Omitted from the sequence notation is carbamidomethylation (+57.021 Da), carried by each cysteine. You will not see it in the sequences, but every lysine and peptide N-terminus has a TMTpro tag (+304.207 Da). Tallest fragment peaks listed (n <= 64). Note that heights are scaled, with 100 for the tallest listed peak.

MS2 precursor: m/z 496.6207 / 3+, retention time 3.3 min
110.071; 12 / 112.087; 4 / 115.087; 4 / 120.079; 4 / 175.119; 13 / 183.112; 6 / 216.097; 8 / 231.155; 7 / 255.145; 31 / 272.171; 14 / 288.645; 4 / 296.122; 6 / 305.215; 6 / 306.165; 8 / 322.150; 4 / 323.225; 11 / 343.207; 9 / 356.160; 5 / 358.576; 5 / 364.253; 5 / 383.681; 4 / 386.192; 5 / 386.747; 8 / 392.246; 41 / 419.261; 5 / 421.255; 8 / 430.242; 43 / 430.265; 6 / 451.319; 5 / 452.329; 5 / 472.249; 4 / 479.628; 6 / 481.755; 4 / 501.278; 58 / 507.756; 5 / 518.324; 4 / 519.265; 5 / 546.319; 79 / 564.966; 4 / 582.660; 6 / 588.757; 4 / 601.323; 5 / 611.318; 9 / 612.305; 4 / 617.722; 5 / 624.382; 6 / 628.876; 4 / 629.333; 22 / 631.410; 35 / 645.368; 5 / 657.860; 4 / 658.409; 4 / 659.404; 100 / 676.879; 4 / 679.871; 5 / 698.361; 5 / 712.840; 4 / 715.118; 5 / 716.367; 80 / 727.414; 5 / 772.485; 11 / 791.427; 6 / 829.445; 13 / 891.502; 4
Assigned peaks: 112.087 is R-NH3 immonium | 175.119 is y1 | 216.097 is internal-SQ | 255.145 is y2-NH3 | 272.171 is y2 | 305.215 is tag ion | 306.165 is y6-H2O++ | 343.207 is y3 | 364.253 is a1 | 392.246 is b1 | 430.242 is y4 | 501.278 is y5 | 518.324 is a3 | 546.319 is b3 | 611.318 is y6-H2O | 612.305 is y6-NH3 | 629.333 is y6 | 631.410 is a4 | 659.404 is b4 | 698.361 is y7-H2O | 716.367 is y7 | 772.485 is b5 | 829.445 is y8
Top hit: SPGIISQASAPR
Reliability: near certain, 99%
PTMs: only the fixed ones
Calculated monoisotopic mass: 1486.8428 Da
Mass error: -1.7 ppm
Share of listed intensity explained: 73%
Bonds covered: 10 of 11
Taxon: Homo sapiens
Measured neutral mass: 1486.840 Da
Residues the ladder does not order: P2-G3

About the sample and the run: The specimen is from Homo sapiens. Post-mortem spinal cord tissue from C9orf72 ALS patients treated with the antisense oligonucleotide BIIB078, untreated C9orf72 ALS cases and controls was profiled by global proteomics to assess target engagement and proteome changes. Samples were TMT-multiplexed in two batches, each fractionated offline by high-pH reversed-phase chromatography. The sample: run type: fraction series; material: spinal cord tissue; extract: high-pH reversed-phase peptide fraction; fraction: 87. Protease used: trypsin. Instrument used: Orbitrap Astral. Fragmentation used: HCD.